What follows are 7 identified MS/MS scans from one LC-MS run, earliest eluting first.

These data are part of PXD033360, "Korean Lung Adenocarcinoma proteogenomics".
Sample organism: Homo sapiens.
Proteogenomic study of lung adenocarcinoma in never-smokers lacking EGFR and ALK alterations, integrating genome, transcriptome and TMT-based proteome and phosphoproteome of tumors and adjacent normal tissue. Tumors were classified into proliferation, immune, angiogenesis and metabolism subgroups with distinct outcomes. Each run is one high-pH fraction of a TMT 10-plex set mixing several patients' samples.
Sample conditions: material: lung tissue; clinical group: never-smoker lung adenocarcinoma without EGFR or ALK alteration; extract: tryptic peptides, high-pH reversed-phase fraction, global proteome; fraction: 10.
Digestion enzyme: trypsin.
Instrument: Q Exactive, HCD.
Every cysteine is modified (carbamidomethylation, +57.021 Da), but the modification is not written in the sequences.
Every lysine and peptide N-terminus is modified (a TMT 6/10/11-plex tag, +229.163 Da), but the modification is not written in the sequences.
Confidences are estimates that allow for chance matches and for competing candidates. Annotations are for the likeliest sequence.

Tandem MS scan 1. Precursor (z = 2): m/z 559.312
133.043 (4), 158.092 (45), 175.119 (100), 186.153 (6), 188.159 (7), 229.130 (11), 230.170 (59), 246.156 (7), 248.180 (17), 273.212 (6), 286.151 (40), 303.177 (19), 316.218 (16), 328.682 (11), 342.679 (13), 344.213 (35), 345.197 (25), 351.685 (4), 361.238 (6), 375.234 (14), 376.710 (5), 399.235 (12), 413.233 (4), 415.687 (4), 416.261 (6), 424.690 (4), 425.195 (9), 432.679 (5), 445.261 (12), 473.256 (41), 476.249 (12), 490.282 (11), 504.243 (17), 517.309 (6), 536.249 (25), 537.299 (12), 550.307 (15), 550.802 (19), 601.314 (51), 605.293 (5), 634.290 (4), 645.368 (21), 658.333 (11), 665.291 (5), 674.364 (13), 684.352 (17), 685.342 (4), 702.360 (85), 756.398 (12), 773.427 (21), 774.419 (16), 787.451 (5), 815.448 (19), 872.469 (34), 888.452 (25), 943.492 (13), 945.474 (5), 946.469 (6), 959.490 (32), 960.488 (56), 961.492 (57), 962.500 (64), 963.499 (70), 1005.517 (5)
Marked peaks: y1+ 175.119, y2+ 246.156, y3+ 303.177, y4+ 416.261, y5+ 517.309, y6+ 645.368, y7+ 773.427, b1+ 345.197, b2+ 473.256, b3+ 601.314, b4+ 702.360, b5+ 815.448, b6+ 872.469, y1-NH3+ 158.092, y2-NH3+ 229.130, y3-NH3+ 286.151, y4-NH3+ 399.235, y7-NH3+ 756.398, b4-H2O+ 684.352, a2+ 445.261, a4+ 674.364, a5+ 787.451, p-H2O++ 550.307, p-NH3++ 550.802, cleaved tag 230.170
Match: N[+0.9840]QQTIGAR
Estimated probability: 85%
Lower-ranked matches: NQ[+0.9840]QTIGAR 15%
The peaks do not settle the modification site.
Calculated monoisotopic mass: 1116.6090 Da
Intensity explained: 53%
Backbone bonds with an ion: 7 of 7
Precursor neutral mass: 1116.609 Da

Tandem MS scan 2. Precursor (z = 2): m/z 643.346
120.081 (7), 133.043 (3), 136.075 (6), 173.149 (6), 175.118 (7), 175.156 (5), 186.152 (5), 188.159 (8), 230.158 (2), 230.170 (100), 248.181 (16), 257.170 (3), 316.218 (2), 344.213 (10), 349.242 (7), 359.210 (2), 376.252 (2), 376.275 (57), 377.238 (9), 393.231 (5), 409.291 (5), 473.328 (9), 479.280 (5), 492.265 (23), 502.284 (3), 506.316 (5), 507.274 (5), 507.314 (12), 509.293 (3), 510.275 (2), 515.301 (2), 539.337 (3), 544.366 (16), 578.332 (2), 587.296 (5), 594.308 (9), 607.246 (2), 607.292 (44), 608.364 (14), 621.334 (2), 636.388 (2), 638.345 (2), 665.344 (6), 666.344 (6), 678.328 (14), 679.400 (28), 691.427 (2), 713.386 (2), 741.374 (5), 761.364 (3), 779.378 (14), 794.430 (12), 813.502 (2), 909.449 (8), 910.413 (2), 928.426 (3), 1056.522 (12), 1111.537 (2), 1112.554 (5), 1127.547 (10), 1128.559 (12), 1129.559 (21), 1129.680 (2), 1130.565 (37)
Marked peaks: y1+ 376.275, y2+ 507.314, y3+ 608.364, y4+ 679.400, y5+ 794.430, y6+ 909.449, b1+ 377.238, b2+ 492.265, b3+ 607.292, b4+ 678.328, b5+ 779.378, b6+ 910.413, b5-H2O+ 761.364, a1+ 349.242, Imm-F 120.081, cleaved tag 230.170
Match: FDDATMK
Estimated probability: 99%
Calculated monoisotopic mass: 1284.6790 Da
Intensity explained: 55%
Backbone bonds with an ion: 6 of 6
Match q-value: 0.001
Precursor neutral mass: 1284.677 Da
Peptide ends: one end was not made by the enzyme

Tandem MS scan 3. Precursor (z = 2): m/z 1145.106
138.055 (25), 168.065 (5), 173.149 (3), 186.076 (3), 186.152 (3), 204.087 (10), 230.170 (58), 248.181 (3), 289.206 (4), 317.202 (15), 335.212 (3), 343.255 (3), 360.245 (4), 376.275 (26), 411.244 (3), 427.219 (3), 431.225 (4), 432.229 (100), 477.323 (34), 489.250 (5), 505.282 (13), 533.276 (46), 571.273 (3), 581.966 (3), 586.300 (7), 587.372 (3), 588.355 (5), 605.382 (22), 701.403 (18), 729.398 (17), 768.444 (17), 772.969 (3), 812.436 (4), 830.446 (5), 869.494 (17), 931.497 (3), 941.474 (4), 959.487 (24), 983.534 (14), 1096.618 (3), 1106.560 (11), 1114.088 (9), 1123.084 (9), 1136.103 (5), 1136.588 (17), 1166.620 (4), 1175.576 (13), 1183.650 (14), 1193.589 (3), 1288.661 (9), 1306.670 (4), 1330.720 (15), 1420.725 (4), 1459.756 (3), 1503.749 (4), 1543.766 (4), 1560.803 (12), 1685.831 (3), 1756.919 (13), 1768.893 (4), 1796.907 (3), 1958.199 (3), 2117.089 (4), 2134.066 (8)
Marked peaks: y1+ 376.275, y2+ 477.323, y3+ 605.382, y4+ 768.444, y5+ 869.494, y6+ 983.534, y7+ 1096.618, y8+ 1183.650, y9+ 1330.720, y10+ 1459.756, y11+ 1560.803, y13+ 1756.919, b1+ 317.202, b2+ 432.229, b3+ 533.276, b5+ 729.398, b6+ 830.446, b7+ 959.487, b8+ 1106.560, b9+ 1193.589, b10+ 1306.670, b11+ 1420.725, y3-H2O+ 587.372, y3-NH3+ 588.355, y8-NH3+ 1166.620, b6-H2O+ 812.436, b7-H2O+ 941.474, b9-H2O+ 1175.576, b10-H2O+ 1288.661, b12-H2O+ 1503.749, a1+ 289.206, a3+ 505.282, a5+ 701.403, a7+ 931.497, p-H2O++ 1136.103, p-NH3++ 1136.588, internal PVTE 427.219, cleaved tag 230.170
Match: SDTPVTEFSLNTYQTK
Estimated probability: 99%
Calculated monoisotopic mass: 2288.1942 Da
Intensity explained: 81%
Backbone bonds with an ion: 14 of 15
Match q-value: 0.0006
Precursor neutral mass: 2288.197 Da
Peptide ends: one end was not made by the enzyme

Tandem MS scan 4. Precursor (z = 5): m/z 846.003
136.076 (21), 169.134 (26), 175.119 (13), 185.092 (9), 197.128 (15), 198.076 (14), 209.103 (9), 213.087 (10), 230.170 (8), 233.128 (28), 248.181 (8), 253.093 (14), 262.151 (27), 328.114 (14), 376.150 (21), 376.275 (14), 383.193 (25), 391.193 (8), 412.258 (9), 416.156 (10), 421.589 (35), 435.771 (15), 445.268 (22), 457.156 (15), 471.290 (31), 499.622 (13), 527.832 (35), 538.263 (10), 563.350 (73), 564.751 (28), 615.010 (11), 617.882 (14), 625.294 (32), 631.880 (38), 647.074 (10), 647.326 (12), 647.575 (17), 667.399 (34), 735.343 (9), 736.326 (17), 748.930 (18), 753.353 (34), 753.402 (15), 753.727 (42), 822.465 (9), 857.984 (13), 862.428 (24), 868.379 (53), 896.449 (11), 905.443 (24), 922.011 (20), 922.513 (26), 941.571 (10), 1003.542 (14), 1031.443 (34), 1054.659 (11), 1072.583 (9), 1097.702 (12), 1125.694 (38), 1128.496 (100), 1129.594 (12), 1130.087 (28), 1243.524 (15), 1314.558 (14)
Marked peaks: y1+ 175.119, y2+ 262.151, y3+ 391.193, y4+ 538.263, y5+ 625.294, y6+ 753.353, y7+ 868.379, y8+ 1031.443, y9+ 1128.496, y9++ 564.751, y10+ 1243.524, y11+ 1314.558, b6++ 435.771, b7+ 941.571, b7++ 471.290, b8+ 1054.659, b8++ 527.832, b9+ 1125.694, b9++ 563.350, b10++ 631.880, b10+++ 421.589, b11++ 667.399, b11+++ 445.268, b12++ 748.930, b12+++ 499.622, b13++ 822.465, b14++ 857.984, b15++ 922.011, b15+++ 615.010, b16++ 1003.542, b18++ 1129.594, b21+++ 862.428, b22+++ 905.443, y6-H2O+ 735.343, y6-NH3+ 736.326, a9+ 1097.702, internal PV-CO 169.134, internal DP-CO 185.092, internal PV 197.128, internal AH 209.103, internal DP 213.087, internal HD 253.093, internal DPD 328.114, internal DPY 376.150, internal PVAD 383.193, internal YHD 416.156, internal PDDE 457.156, Imm-Y 136.076, cleaved tag 230.170, b15++ isotope 922.513, b18++ isotope 1130.087
Match: RITAAQALAHAYFAQYHDPDDEPVADPYDQSFESR at M+2
Estimated probability: 98%
Calculated monoisotopic mass: 4222.9824 Da
Intensity explained: 85%
Backbone bonds with an ion: 25 of 34
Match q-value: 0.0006
Precursor neutral mass: 4224.979 Da (M+2 peak)

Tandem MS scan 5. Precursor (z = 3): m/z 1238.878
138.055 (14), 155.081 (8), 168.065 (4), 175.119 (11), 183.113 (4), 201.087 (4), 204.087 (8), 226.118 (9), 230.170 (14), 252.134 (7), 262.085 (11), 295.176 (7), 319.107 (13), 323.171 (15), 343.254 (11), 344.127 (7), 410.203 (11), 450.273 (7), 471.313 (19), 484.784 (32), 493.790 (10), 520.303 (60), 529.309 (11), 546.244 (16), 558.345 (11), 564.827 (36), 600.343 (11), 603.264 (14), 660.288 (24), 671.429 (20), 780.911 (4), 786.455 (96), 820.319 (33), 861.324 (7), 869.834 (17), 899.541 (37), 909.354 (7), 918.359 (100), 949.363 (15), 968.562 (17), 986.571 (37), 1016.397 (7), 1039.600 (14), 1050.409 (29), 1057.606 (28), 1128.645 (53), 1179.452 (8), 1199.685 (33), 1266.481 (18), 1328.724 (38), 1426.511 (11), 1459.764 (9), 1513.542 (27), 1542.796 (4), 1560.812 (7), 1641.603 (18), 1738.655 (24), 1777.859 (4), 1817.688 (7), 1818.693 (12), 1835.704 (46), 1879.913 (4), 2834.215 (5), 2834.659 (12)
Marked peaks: y1+ 175.119, y4+ 546.244, y5+ 603.264, y6+ 660.288, y7+ 820.319, y8+ 949.363, y9+ 1050.409, y10+ 1179.452, y11+ 1266.481, y12+ 1426.511, y13+ 1513.542, y15+ 1641.603, y16+ 1738.655, y16++ 869.834, y17+ 1835.704, y17++ 918.359, b1+ 343.254, b2+ 471.313, b3+ 558.345, b4+ 671.429, b5+ 786.455, b6+ 899.541, b7+ 986.571, b8+ 1057.606, b9+ 1128.645, b10+ 1199.685, b11+ 1328.724, b12+ 1459.764, b13+ 1560.812, b15+ 1777.859, y16-NH3++ 861.324, y17-H2O+ 1817.688, y17-NH3+ 1818.693, y17-H2O++ 909.354, b7-H2O+ 968.562, b8-H2O+ 1039.600, b13-H2O+ 1542.796, internal PG 155.081, internal AE 201.087, internal PGA 226.118, internal PPG 252.134, internal TC 262.085, internal TCG 319.107, internal PPGA 323.171, internal PPGAS 410.203, cleaved tag 230.170
Match: LQSLDLSAAAEMTCGTPPGASCSETECGGPNCR at M+1
Estimated probability: 99%
Calculated monoisotopic mass: 3712.6099 Da
Intensity explained: 80%
Backbone bonds with an ion: 28 of 32
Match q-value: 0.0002
Precursor neutral mass: 3713.612 Da (M+1 peak)

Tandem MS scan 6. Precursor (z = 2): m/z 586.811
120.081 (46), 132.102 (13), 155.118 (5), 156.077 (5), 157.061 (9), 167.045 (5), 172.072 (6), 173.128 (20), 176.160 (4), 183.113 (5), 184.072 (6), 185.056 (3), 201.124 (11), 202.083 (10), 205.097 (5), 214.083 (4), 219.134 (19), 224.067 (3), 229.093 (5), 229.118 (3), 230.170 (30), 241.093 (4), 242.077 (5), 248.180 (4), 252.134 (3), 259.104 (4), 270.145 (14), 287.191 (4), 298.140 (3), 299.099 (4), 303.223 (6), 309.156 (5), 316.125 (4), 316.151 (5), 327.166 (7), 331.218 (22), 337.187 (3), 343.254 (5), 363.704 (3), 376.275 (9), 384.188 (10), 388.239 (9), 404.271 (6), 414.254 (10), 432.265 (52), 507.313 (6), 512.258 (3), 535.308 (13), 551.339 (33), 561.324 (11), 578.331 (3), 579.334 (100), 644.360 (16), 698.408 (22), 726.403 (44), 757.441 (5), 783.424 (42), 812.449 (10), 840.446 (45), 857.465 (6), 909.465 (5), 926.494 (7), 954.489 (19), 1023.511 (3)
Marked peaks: y1+ 132.102, y2+ 219.134, b1+ 331.218, b2+ 432.265, b3+ 579.334, b4+ 726.403, b5+ 783.424, b6+ 840.446, b7+ 954.489, y2-H2O+ 201.124, y3-NH3+ 316.151, b2-H2O+ 414.254, b3-H2O+ 561.324, b8-H2O+ 1023.511, a1+ 303.223, a2+ 404.271, a3+ 551.339, a4+ 698.408, a6+ 812.449, a7+ 926.494, internal GN 172.072, internal NS-H2O 184.072, internal NS 202.083, internal FG 205.097, internal GGN 229.093, internal GNS-H2O 241.093, internal GNS 259.104, internal GGNS 316.125, Imm-F 120.081, cleaved tag 230.170
Match: TTFFGGNSI
Estimated probability: 99%
Calculated monoisotopic mass: 1171.6076 Da
Intensity explained: 74%
Backbone bonds with an ion: 8 of 8
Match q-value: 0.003
Precursor neutral mass: 1171.607 Da
Peptide ends: one end was not made by the enzyme

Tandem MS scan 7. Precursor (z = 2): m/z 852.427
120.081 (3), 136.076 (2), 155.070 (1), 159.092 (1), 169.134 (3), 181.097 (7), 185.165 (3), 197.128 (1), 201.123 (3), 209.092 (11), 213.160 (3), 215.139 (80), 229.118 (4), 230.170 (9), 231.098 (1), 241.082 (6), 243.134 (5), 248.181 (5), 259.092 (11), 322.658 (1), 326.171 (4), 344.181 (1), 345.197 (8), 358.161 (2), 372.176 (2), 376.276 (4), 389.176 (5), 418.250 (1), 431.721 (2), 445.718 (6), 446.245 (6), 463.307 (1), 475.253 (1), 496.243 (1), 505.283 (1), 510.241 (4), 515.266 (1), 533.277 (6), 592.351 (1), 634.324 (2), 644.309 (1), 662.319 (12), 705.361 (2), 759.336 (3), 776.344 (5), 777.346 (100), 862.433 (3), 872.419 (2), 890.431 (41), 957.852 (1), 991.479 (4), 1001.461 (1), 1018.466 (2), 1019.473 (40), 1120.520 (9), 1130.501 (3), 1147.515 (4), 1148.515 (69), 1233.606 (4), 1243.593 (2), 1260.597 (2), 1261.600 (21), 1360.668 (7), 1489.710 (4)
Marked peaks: y2+ 215.139, y3+ 344.181, b1+ 345.197, b2+ 446.245, b3+ 533.277, b4+ 662.319, b5+ 777.346, b6+ 890.431, b7+ 1019.473, b8+ 1148.515, b9+ 1261.600, b10+ 1360.668, b11+ 1489.710, y2-H2O+ 197.128, y3-H2O+ 326.171, b3-H2O+ 515.266, b4-H2O+ 644.309, b5-H2O+ 759.336, b6-H2O+ 872.419, b7-H2O+ 1001.461, b8-H2O+ 1130.501, b9-H2O+ 1243.593, a2+ 418.250, a3+ 505.283, a4+ 634.324, a6+ 862.433, a7+ 991.479, a8+ 1120.520, a9+ 1233.606, internal LV-CO 185.165, internal DI-CO 201.123, internal LV 213.160, internal DI 229.118, internal EE-CO 231.098, internal EE-H2O 241.082, internal IE 243.134, internal EE 259.092, internal EDI 358.161, internal IEE 372.176, cleaved tag 230.170
Match: DTSEDIEELVEPV
Estimated probability: 99%
Calculated monoisotopic mass: 1702.8352 Da
Intensity explained: 86%
Backbone bonds with an ion: 11 of 12
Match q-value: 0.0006
Precursor neutral mass: 1702.839 Da
Peptide ends: one end was not made by the enzyme